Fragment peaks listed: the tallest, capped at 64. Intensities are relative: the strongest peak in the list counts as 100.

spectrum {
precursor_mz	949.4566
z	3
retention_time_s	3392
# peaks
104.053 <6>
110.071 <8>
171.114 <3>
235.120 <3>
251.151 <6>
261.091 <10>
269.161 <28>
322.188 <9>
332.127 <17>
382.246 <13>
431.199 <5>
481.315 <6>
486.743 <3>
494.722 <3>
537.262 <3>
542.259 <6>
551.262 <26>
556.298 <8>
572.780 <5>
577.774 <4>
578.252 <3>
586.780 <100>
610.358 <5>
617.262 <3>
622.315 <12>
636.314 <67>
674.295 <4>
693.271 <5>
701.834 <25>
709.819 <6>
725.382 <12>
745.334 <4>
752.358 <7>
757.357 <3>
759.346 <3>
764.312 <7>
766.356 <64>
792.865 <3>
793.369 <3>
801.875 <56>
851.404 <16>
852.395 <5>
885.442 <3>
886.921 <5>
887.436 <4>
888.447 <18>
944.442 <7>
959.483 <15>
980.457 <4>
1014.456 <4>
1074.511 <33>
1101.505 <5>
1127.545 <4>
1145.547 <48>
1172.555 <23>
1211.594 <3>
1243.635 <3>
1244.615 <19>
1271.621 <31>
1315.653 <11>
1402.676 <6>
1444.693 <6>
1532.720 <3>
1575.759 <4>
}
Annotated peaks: 269.161 y2, 382.246 y3, 481.315 y4, 610.358 y5, 725.382 y6, 888.447 y7, 959.483 y8, 1074.511 y9, 1145.547 y10, 1244.615 y11, 1315.653 y12, 1444.693 y13, 322.188 b3, 556.298 b5, 885.442 b8, 486.743 b9++, 551.262 b10++, 1172.555 b11, 586.780 b11++, 1271.621 b12, 636.314 b12++, 701.834 b13++, 766.356 b14++, 801.875 b15++, 851.404 b16++, 886.921 b17++, 944.442 b18++, 251.151 y2-H2O, 1127.545 y10-H2O, 542.259 b10-H2O++, 577.774 b11-H2O++, 757.357 b14-H2O++, 792.865 b15-H2O++, 1243.635 a12, 171.114 internal-AV, 235.120 internal-HP, 261.091 internal-ME, 332.127 internal-MEA, 431.199 internal-EAVM, 617.262 internal-PTMSEA, 104.053 imm. M, 110.071 imm. H, 793.369 b15-H2O++ 13C
Candidate peptides:
* AIHPHPTMSEAVMEAVADAYDEVIHL (prob. 99%)
Precursor mass error: +2.3 ppm | Share of listed intensity explained: 88% | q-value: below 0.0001 | Stretches of unproven order: A1-H3, P4-H5, P6-M8, H25-L26

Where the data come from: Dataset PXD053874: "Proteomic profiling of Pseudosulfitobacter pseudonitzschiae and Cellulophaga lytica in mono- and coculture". Species in the dataset: Cellulophaga lytica and Pseudosulfitobacter pseudonitzschiae. Conditions of this sample: material: cells from agar colonies; medium: RMAR agar (1.2% agar). Digest: trypsin. Acquisition: HCD on Orbitrap Exploris 480.